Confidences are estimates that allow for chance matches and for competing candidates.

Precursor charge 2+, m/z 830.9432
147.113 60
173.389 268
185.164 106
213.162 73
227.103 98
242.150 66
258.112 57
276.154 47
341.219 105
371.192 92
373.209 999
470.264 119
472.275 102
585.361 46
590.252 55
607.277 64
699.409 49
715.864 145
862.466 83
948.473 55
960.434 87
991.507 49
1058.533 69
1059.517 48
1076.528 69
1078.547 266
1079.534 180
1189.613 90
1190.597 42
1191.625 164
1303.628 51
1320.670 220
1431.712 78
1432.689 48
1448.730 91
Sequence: VLQQ[Deamidated]LSEYNLVPEK
Conf.: 99%
PTMs: deamidation on Q4
Monoisotopic mass: 1659.8720 Da
Explained intensity: 77%
Cleavages seen: 12 of 13
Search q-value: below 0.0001
Protein match: Translation initiation factor IF-2 (infB, A0A0D8FYI4)
Residues: 537-550
Organism: Ferrimicrobium acidiphilum
Measured neutral mass: 1659.872 Da
Peak labels: y1 = 147.11, a2 = 185.16, b2 = 213.16, int. PE = 227.10, int. LQ = 242.15, y2 = 276.15, b3 = 341.22, int. LQQ[Deamidated] = 371.19, y3 = 373.21, b4 = 470.26, y4 = 472.28, y5 = 585.36, y6 = 699.41, y12-H2O++ = 715.86, y7 = 862.47, y8 = 991.51, b9 = 1076.53, y9 = 1078.55, b10 = 1189.61, y10 = 1191.63, y11-NH3 = 1303.63, y11 = 1320.67, y12-NH3 = 1431.71, y12 = 1448.73

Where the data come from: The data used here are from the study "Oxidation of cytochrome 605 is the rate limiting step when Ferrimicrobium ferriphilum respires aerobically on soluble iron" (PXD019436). Sample: Ferrimicrobium acidiphilum DSM 19497. Cells lysed in 1% SDS with sonication, reduced with TCEP, alkylated with iodoacetamide, chloroform-methanol precipitated, trypsin digested, SepPak cleaned, basic reverse phase fractionated into 12 fractions; nano C18 LC on Orbitrap Fusion, DDA HCD. The sample: run type: fraction series; strain: DSM 19497; material: cells; fraction: basic reverse phase fraction 10. Protease: trypsin. The spectra come from Orbitrap Fusion, and fragmentation was by HCD.